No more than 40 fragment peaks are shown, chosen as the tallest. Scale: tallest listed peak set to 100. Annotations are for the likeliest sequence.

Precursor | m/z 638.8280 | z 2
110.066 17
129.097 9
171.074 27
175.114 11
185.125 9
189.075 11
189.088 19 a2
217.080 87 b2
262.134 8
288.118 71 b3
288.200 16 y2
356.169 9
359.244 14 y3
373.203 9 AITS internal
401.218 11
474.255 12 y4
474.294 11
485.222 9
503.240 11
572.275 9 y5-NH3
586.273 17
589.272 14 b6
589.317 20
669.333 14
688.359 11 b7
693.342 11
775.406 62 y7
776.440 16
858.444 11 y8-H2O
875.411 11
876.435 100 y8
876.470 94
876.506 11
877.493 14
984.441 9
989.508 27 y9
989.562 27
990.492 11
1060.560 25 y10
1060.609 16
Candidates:
* SEAITSVDDAIR, probability 99%
Mods: none
Precursor error: +8.4 ppm
Share of listed intensity explained: 54%
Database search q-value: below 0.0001
From protein: Epidermal growth factor receptor kinase substrate 8-like protein 2 (EPS8L2, Q9H6S3)
Precursor neutral mass: 1275.641 Da

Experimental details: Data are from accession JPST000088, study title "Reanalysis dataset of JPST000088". The sample derives from Homo sapiens. Enzyme: trypsin. Tandem mass spectra were obtained on TripleTOF 5600.